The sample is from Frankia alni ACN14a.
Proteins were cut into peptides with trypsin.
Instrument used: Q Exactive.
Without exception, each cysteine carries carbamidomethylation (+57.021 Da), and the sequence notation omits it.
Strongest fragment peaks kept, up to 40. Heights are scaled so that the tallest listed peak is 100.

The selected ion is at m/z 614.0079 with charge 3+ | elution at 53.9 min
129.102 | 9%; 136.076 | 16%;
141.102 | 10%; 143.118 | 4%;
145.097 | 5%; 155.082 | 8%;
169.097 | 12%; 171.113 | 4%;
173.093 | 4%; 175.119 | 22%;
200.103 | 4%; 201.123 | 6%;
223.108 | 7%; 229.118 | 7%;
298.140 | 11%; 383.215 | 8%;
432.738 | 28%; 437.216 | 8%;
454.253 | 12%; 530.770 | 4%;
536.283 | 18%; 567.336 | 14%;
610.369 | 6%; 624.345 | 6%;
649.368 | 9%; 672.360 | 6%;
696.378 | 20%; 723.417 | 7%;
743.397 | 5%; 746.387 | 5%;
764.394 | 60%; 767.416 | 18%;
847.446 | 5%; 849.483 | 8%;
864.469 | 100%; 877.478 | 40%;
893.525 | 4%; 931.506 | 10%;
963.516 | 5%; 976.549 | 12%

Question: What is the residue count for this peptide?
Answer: It has 17 residues.

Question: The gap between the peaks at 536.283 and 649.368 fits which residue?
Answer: The match is leucine or isoleucine (L/I): gap 113.085, residue mass 113.084.

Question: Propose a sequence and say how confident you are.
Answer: HGLEVLDLVPAELAAHR (prob. 0.99)

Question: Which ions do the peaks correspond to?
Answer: {"y8": 864.47, "b7": 764.39, "b8": 877.48, "y8^2": 432.74, "y1": 175.12, "y6": 696.38, "y7": 767.42, "b5": 536.28, "y5": 567.34, "b9": 976.55, "int. PA": 169.10, "y4": 454.25, "int. PAE": 298.14, "int. PA-28": 141.10, "b6": 649.37, "a8": 849.48, "y3": 383.22, "b4": 437.22, "int. EV": 229.12, "int. EV-28": 201.12, "b7-18": 746.39, "y8-17": 847.45, "int. GL": 171.11, "int. GL-28": 143.12}

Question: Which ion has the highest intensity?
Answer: You are looking at y8 at m/z 864.469, which corresponds to the last 8 residues (PAELAAHR), charge 1+.

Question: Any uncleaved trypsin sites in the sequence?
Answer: Zero.

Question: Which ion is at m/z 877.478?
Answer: Ion b8 is the peak at m/z 877.478: the first 8 residues (HGLEVLDL), charge 1+.